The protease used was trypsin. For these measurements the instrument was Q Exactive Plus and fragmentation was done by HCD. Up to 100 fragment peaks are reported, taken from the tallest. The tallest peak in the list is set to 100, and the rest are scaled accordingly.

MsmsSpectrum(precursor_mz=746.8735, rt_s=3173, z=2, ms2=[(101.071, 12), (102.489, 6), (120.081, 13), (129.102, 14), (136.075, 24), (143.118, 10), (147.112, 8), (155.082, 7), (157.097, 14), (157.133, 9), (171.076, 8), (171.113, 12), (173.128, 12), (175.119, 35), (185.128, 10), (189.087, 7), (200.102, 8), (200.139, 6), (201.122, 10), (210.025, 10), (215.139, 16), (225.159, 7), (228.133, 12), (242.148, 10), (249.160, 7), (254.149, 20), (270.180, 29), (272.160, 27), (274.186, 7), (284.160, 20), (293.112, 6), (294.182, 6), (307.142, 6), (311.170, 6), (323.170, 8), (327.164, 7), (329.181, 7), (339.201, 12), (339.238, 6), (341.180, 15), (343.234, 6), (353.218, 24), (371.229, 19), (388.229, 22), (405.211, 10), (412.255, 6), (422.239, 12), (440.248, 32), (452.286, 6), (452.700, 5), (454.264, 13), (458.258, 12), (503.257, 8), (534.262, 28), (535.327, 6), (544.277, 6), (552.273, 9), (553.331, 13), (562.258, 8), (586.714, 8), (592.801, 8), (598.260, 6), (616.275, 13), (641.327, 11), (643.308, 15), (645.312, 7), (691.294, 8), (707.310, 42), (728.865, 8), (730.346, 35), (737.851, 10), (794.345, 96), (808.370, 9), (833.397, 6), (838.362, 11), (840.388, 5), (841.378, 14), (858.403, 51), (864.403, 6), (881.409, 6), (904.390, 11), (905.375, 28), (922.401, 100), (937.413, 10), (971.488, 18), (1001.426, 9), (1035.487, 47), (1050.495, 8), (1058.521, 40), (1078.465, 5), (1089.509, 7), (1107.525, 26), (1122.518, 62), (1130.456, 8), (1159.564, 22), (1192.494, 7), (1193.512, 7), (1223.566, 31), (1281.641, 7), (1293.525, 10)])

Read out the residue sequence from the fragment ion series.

The precursor at m/z 746.8735 with charge 2+ has a neutral mass of 1491.732 Da.

y series read C-terminus first; origin at water plus a proton (19.018):
y1 175.119: +156.101 = R
y2 274.186: +99.067 = V
y3 388.229: +114.043 = N
y4 503.257: +115.028 = D
y6 707.310: +204.053 = tentatively G + M(+15.99), order unknown
y7 794.345: +87.035 = S
y8 922.401: +128.056 = Q
y9 1035.487: +113.086 = L/I
y10 1122.518: +87.031 = S
y11 1223.566: +101.048 = T
From the end of the y ladder to the whole peptide (MH+): 269.17 = tentatively L/I + R, order unknown

b series, read from the N-terminus, starting from a proton (1.007):
b 157.097: +156.090 = tentatively R, or G + V, order unknown
b 270.180: +113.083 = L/I
b 371.229: +101.049 = T
b 458.258: +87.029 = S

These steps get as far as <gap 156.090>LTSLQS<gap 204.053>DNVR, leaving the gaps open. I and L are not distinguished.

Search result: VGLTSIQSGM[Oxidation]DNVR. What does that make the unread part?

- VG: calculated 156.090, observed 156.090
- GM[Oxidation]: calculated 204.057, observed 204.053
Whole peptide: calculated 1491.735 Da, measured 1491.732.

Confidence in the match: 0.99
Annotation:
101.07: imm Q
129.10: a2+
143.12: GL-CO internal
157.10: b2+
171.08: TS-H2O internal
171.11: GL internal
173.13: SI-CO internal
175.12: y1+
189.09: TS internal
201.12: SI internal
215.14: LT internal
242.15: IQ internal
254.15: GLT-H2O internal
270.18: b3+
272.16: GLT internal
274.19: y2+
311.17: SIQ-H2O internal
329.18: SIQ internal
343.23: a4+
353.22: b4-H2O+
371.23: b4+
388.23: y3+
440.25: b5-H2O+
452.70: y8-H2O++
458.26: b5+
503.26: y4+
553.33: b6-H2O+
707.31: y6+
730.35: y7-CH4SO+
794.35: y7+
858.40: y8-CH4SO+
904.39: y8-H2O+
905.38: y8-NH3+
922.40: y8+
971.49: y9-CH4SO+
1035.49: y9+
1058.52: y10-CH4SO+
1122.52: y10+
1159.56: y11-CH4SO+
1223.57: y11+
Likely interfering peptide: QAYEYFESEGNR, 2+, precursor 746.82. Ions: b2+ 200.10, y5+ 562.26, y6+ 691.29, y7+ 838.36, y8+ 1001.43